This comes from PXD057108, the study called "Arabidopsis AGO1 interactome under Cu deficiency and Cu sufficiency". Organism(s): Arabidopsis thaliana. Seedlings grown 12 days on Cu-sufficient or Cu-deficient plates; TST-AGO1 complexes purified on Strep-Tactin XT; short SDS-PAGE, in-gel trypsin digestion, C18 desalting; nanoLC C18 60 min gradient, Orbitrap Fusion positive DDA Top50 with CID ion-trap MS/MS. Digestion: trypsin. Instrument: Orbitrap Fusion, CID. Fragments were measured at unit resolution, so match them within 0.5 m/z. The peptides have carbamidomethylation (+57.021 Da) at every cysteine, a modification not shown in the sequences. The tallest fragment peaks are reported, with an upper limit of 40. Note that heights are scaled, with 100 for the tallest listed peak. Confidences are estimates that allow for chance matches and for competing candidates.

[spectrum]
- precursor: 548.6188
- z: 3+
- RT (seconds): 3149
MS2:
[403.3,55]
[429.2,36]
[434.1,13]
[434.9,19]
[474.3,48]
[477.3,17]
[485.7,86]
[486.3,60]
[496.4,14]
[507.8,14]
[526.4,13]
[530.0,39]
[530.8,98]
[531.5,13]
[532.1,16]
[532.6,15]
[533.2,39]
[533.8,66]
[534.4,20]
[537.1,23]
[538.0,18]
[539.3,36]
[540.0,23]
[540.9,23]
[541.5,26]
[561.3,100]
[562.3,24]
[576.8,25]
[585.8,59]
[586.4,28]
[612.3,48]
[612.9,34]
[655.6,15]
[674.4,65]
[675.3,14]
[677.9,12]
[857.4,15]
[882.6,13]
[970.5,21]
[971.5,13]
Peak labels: y3 = 403.3, b8^2 = 429.2, y4 = 474.3, b9^2 = 485.7, y5 = 561.3, y5 isotope = 562.3, b11-H2O^2 = 576.8, b11^2 = 585.8, y6 = 674.4, y6 isotope = 675.3, b13^2 or y13-H2O^2 = 677.9, b8 = 857.4, b9 = 970.5, b9 isotope = 971.5
Call: DRNSPESAIISAIDR [confident, 99%]
Chemical formula: C67H114N22O26 | Precursor error: +4.3 ppm | Share of listed intensity explained: 44% | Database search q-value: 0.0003 | Stretches of unproven order: D1-A8, I13-R15